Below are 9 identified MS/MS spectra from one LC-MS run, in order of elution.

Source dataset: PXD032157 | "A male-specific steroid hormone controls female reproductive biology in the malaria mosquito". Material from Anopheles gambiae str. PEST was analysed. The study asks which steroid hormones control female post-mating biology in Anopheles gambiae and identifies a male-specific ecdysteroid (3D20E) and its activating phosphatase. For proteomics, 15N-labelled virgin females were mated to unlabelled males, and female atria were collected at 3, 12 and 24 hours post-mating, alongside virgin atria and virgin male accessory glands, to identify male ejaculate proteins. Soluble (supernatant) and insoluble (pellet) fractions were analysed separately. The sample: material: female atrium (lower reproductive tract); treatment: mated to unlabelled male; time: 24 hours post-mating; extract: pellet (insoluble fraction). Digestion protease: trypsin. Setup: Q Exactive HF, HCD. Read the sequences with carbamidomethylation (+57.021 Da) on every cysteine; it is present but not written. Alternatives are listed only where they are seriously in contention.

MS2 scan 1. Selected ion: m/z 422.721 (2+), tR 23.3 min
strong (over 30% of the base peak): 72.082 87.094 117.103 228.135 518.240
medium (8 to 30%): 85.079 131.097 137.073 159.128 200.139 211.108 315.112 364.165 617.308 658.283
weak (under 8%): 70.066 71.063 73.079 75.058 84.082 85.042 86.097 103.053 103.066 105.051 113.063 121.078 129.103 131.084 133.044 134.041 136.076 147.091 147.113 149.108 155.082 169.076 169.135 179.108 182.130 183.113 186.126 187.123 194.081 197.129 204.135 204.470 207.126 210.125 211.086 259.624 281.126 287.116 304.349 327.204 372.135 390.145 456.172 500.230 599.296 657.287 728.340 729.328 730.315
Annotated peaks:
147.113 → y1
204.135 → y2
364.165 → y3
518.240 → y5
259.624 → y5++
617.308 → y6
228.135 → b2
327.204 → b3
129.103 → y1-H2O
186.126 → y2-H2O
728.340 → y7-NH3
210.125 → b2-H2O
211.108 → b2-NH3
200.139 → a2
155.082 → PG internal
169.135 → VP-CO internal
197.129 → VP internal
315.112 → PGC internal
372.135 → PGCG internal
70.066 → Imm-P
72.082 → Imm-V
84.082 → Imm-K-NH3
133.044 → Imm-C(cam)
Match: VQVPGCGK, probability 98%
Modified residues: only the fixed ones
Elemental formula: C35H61N11O11S
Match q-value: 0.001
Species: Anopheles gambiae

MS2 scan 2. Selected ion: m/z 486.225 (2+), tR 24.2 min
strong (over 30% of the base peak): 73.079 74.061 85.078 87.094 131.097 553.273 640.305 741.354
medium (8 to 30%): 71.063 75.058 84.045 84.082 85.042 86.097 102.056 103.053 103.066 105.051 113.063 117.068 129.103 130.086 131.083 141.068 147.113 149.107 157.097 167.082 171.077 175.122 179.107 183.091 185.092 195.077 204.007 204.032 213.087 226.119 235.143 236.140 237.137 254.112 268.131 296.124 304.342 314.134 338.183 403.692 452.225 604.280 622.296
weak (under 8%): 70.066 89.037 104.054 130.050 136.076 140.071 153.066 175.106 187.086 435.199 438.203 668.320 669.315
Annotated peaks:
175.122 → y1
338.183 → y2
452.225 → y3
553.273 → y4
640.305 → y5
741.354 → y6
130.050 → b1
435.199 → y3-NH3
622.296 → y5-H2O
213.087 → b2-H2O
314.134 → b3-H2O
102.056 → a1
74.061 → Imm-T
136.076 → Imm-Y
Match: (ac)-STTSTNYR, probability 99%
Modified residues: acetylation on the N-terminus
Elemental formula: C39H62N12O17
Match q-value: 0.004

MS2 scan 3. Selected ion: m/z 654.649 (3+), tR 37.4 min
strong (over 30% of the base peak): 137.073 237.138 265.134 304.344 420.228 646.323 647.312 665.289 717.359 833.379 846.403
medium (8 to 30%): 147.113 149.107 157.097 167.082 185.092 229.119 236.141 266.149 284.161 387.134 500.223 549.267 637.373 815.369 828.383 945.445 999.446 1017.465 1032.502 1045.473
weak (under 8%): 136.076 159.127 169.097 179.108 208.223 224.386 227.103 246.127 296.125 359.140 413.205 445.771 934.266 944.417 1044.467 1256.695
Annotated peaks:
147.113 → y1
420.228 → y3
549.267 → y4
646.323 → y5
717.359 → y6
846.403 → y7
1032.502 → y9
665.289 → b6
833.379 → b8
1017.465 → b10
828.383 → y7-H2O
815.369 → b8-H2O
999.446 → b10-H2O
157.097 → SP-CO internal
167.082 → SP-H2O internal
169.097 → PA internal
185.092 → SP internal
227.103 → PE internal
229.119 → VE internal
266.149 → PAP internal
284.161 → PSV internal
387.134 → PEC internal
413.205 → PSVE internal
Match: KTSCTSPAPSVEAPECIK, probability 99%
Modified residues: only the fixed ones
Elemental formula: C81H136N22O30S2
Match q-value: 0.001
Species: Anopheles gambiae

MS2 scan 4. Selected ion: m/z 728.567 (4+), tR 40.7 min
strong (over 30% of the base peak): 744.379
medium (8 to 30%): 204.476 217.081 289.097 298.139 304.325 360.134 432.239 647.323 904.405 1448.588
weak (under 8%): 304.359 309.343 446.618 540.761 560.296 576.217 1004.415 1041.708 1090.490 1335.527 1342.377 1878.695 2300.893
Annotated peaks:
432.239 → y3
560.296 → y4
647.323 → y5
744.379 → y6
904.405 → y7
1448.588 → y12
217.081 → b2
576.217 → b5
1335.527 → b11
1004.415 → b17++
289.097 → CQ internal
298.139 → PEA internal
360.134 → CQA internal
Match: SECQAKPCCLTKPEASCCPSQWAR, probability 90%
Modified residues: only the fixed ones
Elemental formula: C117H187N37O40S5
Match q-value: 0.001

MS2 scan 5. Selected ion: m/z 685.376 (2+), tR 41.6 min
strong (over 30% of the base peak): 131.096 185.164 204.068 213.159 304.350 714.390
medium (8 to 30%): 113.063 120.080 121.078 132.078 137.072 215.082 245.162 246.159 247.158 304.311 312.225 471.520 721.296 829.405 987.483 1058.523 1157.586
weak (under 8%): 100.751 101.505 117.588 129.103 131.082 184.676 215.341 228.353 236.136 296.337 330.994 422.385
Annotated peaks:
714.390 → y7
829.405 → y8
987.483 → y10
1058.523 → y11
1157.586 → y12
213.159 → b2
312.225 → b3
185.164 → a2
Match: LVVASADPNAAVSR, probability 90%
Modified residues: none
Elemental formula: C58H100N18O20
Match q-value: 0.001
Species: Anopheles gambiae

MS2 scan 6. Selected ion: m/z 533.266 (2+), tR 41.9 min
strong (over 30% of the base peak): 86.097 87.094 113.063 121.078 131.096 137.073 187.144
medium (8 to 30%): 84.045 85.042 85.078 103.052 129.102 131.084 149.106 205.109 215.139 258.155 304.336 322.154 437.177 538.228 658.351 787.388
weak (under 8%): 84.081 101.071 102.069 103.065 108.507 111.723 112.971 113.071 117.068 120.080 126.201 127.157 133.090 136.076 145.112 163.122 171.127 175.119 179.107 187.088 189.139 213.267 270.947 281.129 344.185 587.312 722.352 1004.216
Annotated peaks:
175.119 → y1
322.154 → y2
437.177 → y3
538.228 → y4
722.352 → y6
215.139 → b2
344.185 → b3
258.155 → y2-CH4SO
587.312 → y5-CH4SO
658.351 → y6-CH4SO
187.144 → a2
84.045 → Imm-E-H2O
86.097 → Imm-L/I
Match: TLEALTDM(ox)R, probability 99%
Modified residues: oxidation on M8
Elemental formula: C43H76N12O17S
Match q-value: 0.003
Species: Anopheles gambiae

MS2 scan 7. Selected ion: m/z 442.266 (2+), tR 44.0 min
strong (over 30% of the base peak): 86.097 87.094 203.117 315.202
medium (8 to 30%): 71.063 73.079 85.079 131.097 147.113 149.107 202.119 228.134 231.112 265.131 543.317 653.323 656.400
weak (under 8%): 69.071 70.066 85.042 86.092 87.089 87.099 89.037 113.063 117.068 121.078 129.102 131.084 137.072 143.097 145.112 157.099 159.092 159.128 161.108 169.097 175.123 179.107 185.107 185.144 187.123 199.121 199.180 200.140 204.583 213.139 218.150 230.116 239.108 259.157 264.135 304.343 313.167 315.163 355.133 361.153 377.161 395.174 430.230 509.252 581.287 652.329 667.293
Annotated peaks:
147.113 → y1
218.150 → y2
315.202 → y3
430.230 → y4
543.317 → y5
656.400 → y6
228.134 → b3
129.102 → y1-H2O
200.140 → a3
70.066 → Imm-P
86.097 → Imm-L/I
87.099 → Imm-L/I M+1
Match: GGIIIDPAK, probability 99%
Modified residues: none
Elemental formula: C40H70N10O12
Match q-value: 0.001
Species: Anopheles gambiae

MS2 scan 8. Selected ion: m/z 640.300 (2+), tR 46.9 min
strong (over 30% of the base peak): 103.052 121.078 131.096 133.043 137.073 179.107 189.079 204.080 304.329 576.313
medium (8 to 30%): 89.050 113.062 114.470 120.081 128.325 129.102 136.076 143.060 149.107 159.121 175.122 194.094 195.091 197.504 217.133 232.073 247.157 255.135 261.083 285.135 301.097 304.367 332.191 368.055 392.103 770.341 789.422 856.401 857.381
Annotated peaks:
332.191 → y4
576.313 → y6
789.422 → y8
232.073 → b2
392.103 → b3
129.102 → y1-H2O
133.043 → a1
204.080 → a2
120.081 → Imm-F
Match: CACVNVPFGGAK, probability 90%
Modified residues: only the fixed ones
Elemental formula: C54H86N16O16S2
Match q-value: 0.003
Species: Anopheles gambiae

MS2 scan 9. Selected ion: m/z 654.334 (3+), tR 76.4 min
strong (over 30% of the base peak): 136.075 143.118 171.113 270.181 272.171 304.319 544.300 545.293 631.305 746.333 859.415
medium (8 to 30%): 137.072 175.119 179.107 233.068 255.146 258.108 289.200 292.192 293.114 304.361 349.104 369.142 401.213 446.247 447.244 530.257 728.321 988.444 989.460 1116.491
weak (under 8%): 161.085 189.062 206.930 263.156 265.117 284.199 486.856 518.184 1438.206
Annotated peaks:
175.119 → y1
272.171 → y2
401.213 → y3
530.257 → y4
631.305 → y5
746.333 → y6
859.415 → y7
171.113 → b2
270.181 → b3
255.146 → y2-NH3
728.321 → y6-H2O
143.118 → a2
258.108 → EQ internal
265.117 → YE-CO internal
284.199 → LGL internal
293.114 → YE internal
136.075 → Imm-Y
Match: GLVLGLYEQEIDTEEPR, probability 99%
Modified residues: none
Elemental formula: C86H137N21O31
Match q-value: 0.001